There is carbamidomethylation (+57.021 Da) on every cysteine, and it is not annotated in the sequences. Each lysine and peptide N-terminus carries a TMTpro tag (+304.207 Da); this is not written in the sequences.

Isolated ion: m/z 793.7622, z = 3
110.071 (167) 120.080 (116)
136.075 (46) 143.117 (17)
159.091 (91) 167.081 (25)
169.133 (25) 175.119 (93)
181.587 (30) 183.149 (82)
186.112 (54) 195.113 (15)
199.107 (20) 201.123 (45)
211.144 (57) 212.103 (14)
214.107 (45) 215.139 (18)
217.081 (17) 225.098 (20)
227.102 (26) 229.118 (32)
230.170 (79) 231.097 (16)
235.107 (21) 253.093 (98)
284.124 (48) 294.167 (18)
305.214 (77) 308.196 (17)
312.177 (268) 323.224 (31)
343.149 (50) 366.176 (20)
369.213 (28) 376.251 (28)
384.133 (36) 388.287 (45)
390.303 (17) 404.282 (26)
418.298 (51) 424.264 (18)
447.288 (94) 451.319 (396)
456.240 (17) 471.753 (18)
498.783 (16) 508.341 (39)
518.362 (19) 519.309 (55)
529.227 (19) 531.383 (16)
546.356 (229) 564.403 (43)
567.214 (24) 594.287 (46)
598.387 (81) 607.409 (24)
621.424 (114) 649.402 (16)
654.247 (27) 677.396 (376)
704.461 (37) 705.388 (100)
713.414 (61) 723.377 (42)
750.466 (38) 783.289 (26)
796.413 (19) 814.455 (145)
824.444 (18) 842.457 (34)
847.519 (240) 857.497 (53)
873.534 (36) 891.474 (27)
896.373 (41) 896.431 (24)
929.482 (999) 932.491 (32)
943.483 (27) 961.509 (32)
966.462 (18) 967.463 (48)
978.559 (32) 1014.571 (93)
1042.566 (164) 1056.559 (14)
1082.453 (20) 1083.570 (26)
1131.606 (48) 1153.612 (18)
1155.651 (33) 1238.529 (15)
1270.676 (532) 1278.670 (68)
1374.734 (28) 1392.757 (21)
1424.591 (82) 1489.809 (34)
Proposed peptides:
1. AAVMHDILDMMPEGIK [high, 99%]
Modifications: only the fixed ones
Molecular formula: C92[13C]14H177N21[15N]4O29S3
Mass error: -0.4 ppm
Explained intensity: 60%
Backbone bonds with an ion: 15 of 15
Protein: Pre-mRNA-processing-splicing factor 8 (Prpf8, Q99PV0)
Location: 687-702
Fragment ions:
110.071 → immonium H
199.107 → internal-PE-CO
201.123 → internal-DI-CO
225.098 → internal-HD-CO
227.102 → internal-PE
229.118 → internal-DI
253.093 → internal-HD
284.124 → internal-PEG
305.214 → tag ion
366.176 → internal-HDI
376.251 → b1
384.133 → internal-MHD
424.264 → y5++
447.288 → b2
451.319 → y1
456.240 → b6-H2O++
518.362 → a3
546.356 → b3
564.403 → y2
621.424 → y3
649.402 → a4
677.396 → b4
750.466 → y4
814.455 → b5
847.519 → y5
929.482 → b6
978.559 → y6
1014.571 → a7
1042.566 → b7
1155.651 → b8
1270.676 → b9
Probably co-isolated: ILGLGDLGCNGMGIPVGK (3+), giving y2 508.341, b2 531.383, y3 607.409, y4 704.461, b6 873.534, b11 1374.734

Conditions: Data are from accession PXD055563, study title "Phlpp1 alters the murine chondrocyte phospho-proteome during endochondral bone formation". The biological source of the sample is Mus musculus. The sample: material: chondrocytes; extract: total protein (unenriched); fraction: 09. The proteins underwent trypsin digestion. Instrument used: Orbitrap Fusion Lumos.